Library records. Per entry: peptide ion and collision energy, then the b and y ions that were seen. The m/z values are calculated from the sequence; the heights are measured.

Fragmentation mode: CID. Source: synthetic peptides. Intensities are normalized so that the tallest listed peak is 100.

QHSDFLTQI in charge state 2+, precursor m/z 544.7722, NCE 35
260.160,28 (y2);
266.125,2 (b2);
308.130,1 (b5++);
353.157,1 (b3);
361.208,46 (y3);
364.672,5 (b6++);
415.196,33 (b7++);
468.184,2 (b4);
474.292,10 (y4);
479.225,100 (b8++);
615.252,15 (b5);
621.361,2 (y5);
728.336,98 (b6);
736.388,1 (y6);
823.420,2 (y7);
829.384,57 (b7);
957.442,28 (b8);
960.479,1 (y8)

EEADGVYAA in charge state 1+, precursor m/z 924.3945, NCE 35
259.092,1 (b2);
324.155,2 (y3);
330.130,5 (b3);
423.224,1 (y4);
445.157,4 (b4);
480.245,3 (y5);
502.178,3 (b5);
595.272,5 (y6);
601.246,54 (b6);
666.309,9 (y7);
764.310,62 (b7);
795.352,1 (y8);
835.347,100 (b8)

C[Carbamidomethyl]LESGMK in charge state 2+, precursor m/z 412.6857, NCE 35
147.113,5 (y1);
274.122,5 (b2);
276.128,1 (y5++);
278.153,1 (y2);
332.670,1 (y6++);
335.175,3 (y3);
403.165,100 (b3);
422.207,8 (y4);
490.197,1 (b4);
547.218,4 (b5);
551.249,25 (y5);
664.333,2 (y6);
678.259,7 (b6)

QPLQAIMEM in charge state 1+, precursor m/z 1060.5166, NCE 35
339.203,6 (b3);
410.141,4 (y3);
467.261,4 (b4);
523.225,10 (y4);
538.298,13 (b5);
594.263,5 (y5);
651.382,32 (b6);
722.321,4 (y6);
782.423,100 (b7);
835.405,3 (y7);
911.466,48 (b8);
932.458,4 (y8)

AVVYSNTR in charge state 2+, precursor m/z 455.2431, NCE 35
171.113,30 (b2);
175.119,11 (y1);
239.124,1 (y4++);
270.181,30 (b3);
276.167,6 (y2);
320.656,3 (y5++);
370.190,44 (y6++);
390.210,11 (y3);
419.725,12 (y7++);
433.245,100 (b4);
477.242,24 (y4);
520.277,7 (b5);
634.320,6 (b6);
640.305,63 (y5);
735.367,7 (b7);
739.373,74 (y6);
838.442,1 (y7)

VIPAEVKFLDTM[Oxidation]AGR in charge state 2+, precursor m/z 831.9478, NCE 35
232.140,1 (y2);
303.178,1 (y3);
310.213,1 (b3);
369.231,1 (b7++);
381.250,1 (b4);
390.189,1 (y7++);
450.213,1 (y4);
463.724,1 (y8++);
499.308,1 (b9++);
510.292,1 (b5);
527.771,1 (y9++);
551.261,14 (y5);
577.305,2 (y10++);
607.345,1 (b11++);
609.361,4 (b6);
641.827,1 (y11++);
666.288,5 (y6);
677.345,1 (y12++);
680.863,1 (b12++);
716.381,1 (b13++);
725.872,100 (y13++);
737.456,1 (b7);
744.892,1 (b14++);
779.372,6 (y7);
884.524,3 (b8);
926.440,14 (y8);
997.608,3 (b9);
1054.535,8 (y9);
1112.635,10 (b10);
1153.603,5 (y10);
1213.683,1 (b11);
1282.646,1 (y11);
1353.683,1 (y12);
1360.718,1 (b12);
1431.755,1 (b13);
1450.736,4 (y13);
1488.777,1 (b14);
1563.820,1 (y14)

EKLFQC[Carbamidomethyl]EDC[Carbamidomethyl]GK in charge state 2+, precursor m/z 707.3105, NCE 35
204.134,2 (y2);
258.145,10 (b2);
364.165,58 (y3);
371.229,25 (b3);
384.636,1 (y6++);
448.665,1 (y7++);
468.218,1 (b7++);
479.192,21 (y4);
518.297,13 (b4);
522.200,1 (y8++);
578.742,4 (y9++);
608.234,17 (y5);
634.258,2 (b10++);
642.789,29 (y10++);
646.356,6 (b5);
768.265,73 (y6);
806.387,3 (b6);
896.324,45 (y7);
935.429,8 (b7);
1043.392,100 (y8);
1050.456,43 (b8);
1156.476,76 (y9);
1210.487,4 (b9);
1267.508,6 (b10);
1284.571,1 (y10)

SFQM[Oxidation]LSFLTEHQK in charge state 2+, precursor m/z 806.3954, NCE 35
275.171,6 (y2);
363.166,9 (b3);
378.206,7 (y6++);
412.230,17 (y3);
451.740,5 (y7++);
495.256,2 (y8++);
510.202,25 (b4);
541.273,22 (y4);
551.798,12 (y9++);
623.286,22 (b5);
625.316,28 (y10++);
642.321,85 (y5);
669.313,5 (b11++);
689.345,35 (y11++);
710.318,18 (b6);
733.343,27 (b12++);
755.405,67 (y6);
857.386,9 (b7);
902.473,65 (y7);
970.470,10 (b8);
989.505,100 (y8);
1071.518,8 (b9);
1102.589,50 (y9);
1200.561,11 (b10);
1249.625,19 (y10);
1337.620,32 (b11);
1377.683,8 (y11);
1465.678,16 (b12);
1524.752,1 (y12)

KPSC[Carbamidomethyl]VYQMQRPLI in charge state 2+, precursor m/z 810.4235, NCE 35
226.155,1 (b2);
245.186,1 (y2);
313.187,2 (b3);
342.239,5 (y3);
368.178,1 (b6++);
379.223,1 (y6++);
432.208,1 (b7++);
443.252,1 (y7++);
473.218,1 (b4);
498.340,13 (y4);
561.757,2 (b9++);
572.286,7 (b5);
574.318,1 (y9++);
626.398,13 (y5);
639.808,15 (b10++);
654.334,2 (y10++);
688.334,7 (b11++);
735.349,31 (b6);
744.876,100 (b12++);
746.376,30 (y12++);
757.439,22 (y6);
863.408,6 (b7);
885.497,18 (y7);
994.448,6 (b8);
1048.561,35 (y8);
1122.507,7 (b9);
1147.629,12 (y9);
1278.608,9 (b10);
1307.660,17 (y10);
1375.661,1 (b11);
1394.692,22 (y11);
1488.745,1 (b12);
1491.745,14 (y12)

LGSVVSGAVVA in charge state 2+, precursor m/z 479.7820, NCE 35
171.113,5 (b2);
189.123,37 (y2);
258.145,2 (b3);
288.192,18 (y3);
357.213,14 (b4);
359.229,7 (y4);
416.250,23 (y5);
456.282,100 (b5);
503.282,77 (y6);
543.314,19 (b6);
600.335,8 (b7);
602.351,23 (y7);
671.372,36 (b8);
701.419,5 (y8);
770.441,81 (b9);
845.473,12 (y10);
869.509,43 (b10)

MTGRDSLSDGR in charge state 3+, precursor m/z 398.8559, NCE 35
174.087,1 (y3++);
175.119,2 (y1);
217.603,4 (y4++);
223.613,1 (b4++);
232.140,21 (y2);
233.095,16 (b2);
274.145,2 (y5++);
281.126,1 (b5++);
290.117,1 (b3);
317.661,1 (y6++);
347.167,10 (y3);
375.175,2 (y7++);
381.184,15 (b7++);
424.700,3 (b8++);
434.199,39 (y4);
446.218,1 (b4);
453.225,1 (y8++);
481.736,60 (y9++);
482.214,50 (b9++);
510.724,1 (b10++);
532.260,100 (y10++);
547.283,10 (y5);
561.245,2 (b5);
634.315,2 (y6);
648.277,2 (b6);
761.361,3 (b7);
848.393,1 (b8)